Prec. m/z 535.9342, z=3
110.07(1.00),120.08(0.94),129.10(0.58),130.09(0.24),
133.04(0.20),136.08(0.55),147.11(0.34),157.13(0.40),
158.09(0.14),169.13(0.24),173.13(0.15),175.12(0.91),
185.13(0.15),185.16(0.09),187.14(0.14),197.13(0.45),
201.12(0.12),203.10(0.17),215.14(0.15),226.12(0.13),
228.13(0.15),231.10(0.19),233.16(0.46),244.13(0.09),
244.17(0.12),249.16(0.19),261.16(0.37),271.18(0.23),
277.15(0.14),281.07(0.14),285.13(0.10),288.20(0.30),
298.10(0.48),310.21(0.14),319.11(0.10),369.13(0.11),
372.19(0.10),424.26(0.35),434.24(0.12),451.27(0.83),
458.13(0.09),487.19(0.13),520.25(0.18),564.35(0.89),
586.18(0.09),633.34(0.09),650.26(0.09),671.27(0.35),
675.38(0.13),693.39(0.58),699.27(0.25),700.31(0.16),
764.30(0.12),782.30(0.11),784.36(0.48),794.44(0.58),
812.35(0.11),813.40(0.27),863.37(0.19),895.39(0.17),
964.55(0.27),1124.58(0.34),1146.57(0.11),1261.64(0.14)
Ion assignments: 110.07: H immonium, 133.04: C(cam) immonium, 136.08: Y immonium, 157.13: a2, 158.09: y1-NH3, 175.12: y1, 185.13: b2, 187.14: int(LT-CO), 197.13: int(LT-H2O), 203.10: int(TE-CO), 215.14: int(LT), 231.10: int(TE), 249.16: int(IY-CO), 271.18: y2-NH3, 277.15: int(IY), 288.20: y2, 298.10: int(C(cam)H), 369.13: int(AC(cam)H), 434.24: y3-NH3, 451.27: y3, 458.13: int(C(cam)HC(cam)), 564.35: y4, 671.27: a6, 675.38: y5-H2O, 693.39: y5, 699.27: b6, 784.36: a7, 794.44: y6, 812.35: b7, 895.39: b8-H2O, 964.55: y8, 1124.58: y9, 1261.64: y10
Possible sequences:
1. LAC(cam)HC(cam)GLTEIYLR (99%)
Modified residues: carbamidomethylation on C3 and carbamidomethylation on C5; Precursor error: +0.3 ppm; Observed mass: 1604.781 Da

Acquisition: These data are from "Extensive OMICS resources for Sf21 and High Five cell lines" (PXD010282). Species in the dataset: Spodoptera frugiperda and Trichoplusia ni. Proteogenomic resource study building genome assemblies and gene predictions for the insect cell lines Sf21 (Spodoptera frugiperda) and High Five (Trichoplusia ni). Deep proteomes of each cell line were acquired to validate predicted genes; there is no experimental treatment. Recorded for this sample: strain: Sf21; material: cells; extract: tryptic peptides, high pH reversed-phase prefractionated; method: MaxQuant Andromeda peak list, HCD FTMS. The peptides result from digestion with trypsin. The software merged each recognised isotope cluster into one peak at charge 1.